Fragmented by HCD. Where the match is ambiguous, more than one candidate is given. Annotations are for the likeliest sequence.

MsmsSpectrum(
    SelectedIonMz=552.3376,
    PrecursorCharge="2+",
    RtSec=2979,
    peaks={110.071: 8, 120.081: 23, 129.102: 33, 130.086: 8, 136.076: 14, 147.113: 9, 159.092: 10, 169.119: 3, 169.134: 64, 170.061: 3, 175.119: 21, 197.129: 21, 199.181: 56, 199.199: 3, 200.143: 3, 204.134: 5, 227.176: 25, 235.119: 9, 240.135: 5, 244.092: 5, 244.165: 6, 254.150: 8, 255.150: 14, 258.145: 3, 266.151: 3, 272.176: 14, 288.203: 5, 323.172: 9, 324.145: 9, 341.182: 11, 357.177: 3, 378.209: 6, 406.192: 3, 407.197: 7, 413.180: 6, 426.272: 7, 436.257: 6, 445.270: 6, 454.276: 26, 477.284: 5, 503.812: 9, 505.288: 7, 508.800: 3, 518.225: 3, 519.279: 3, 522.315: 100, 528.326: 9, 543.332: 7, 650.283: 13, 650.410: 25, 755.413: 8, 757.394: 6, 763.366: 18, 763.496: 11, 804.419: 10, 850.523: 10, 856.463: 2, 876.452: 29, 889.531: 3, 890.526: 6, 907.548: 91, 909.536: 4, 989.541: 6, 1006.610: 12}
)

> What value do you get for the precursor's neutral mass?
Applying (m/z − 1.00728) × 2 yields 1102.661 Da.

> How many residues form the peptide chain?
It has 10 residues.

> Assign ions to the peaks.
ion	m/z
y1+ +R	175.119
y2+ +L	288.203
y4+ +PH	522.315
y5+ +K	650.410
y6+ +L	763.496
y7+ +S	850.523
y8+ +G	907.548
y8++	454.276
y9+ +V	1006.610
y9++	503.812
b2+ +PV	197.129
b3+ +G	254.150
b4+ +S	341.182
y4-NH3+	505.288
y8-H2O+	889.531
y8-NH3+	890.526
y8-H2O++	445.270
b4-H2O+	323.172
b5-H2O+	436.257
a2+	169.134
p-H2O++	543.332
internal PH	235.119
internal GSL-H2O	240.135
internal GSL	258.145
internal SLKP	426.272
imm. H	110.071

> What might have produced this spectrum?
PVGSLKPHLR (99%)

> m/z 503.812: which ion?
The peak at m/z 503.812 is the ion y9++, which here means the last 9 residues (VGSLKPHLR), charge 2+.

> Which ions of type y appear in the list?
y1, y2, y4, y5, y6, y7, y8 and y9.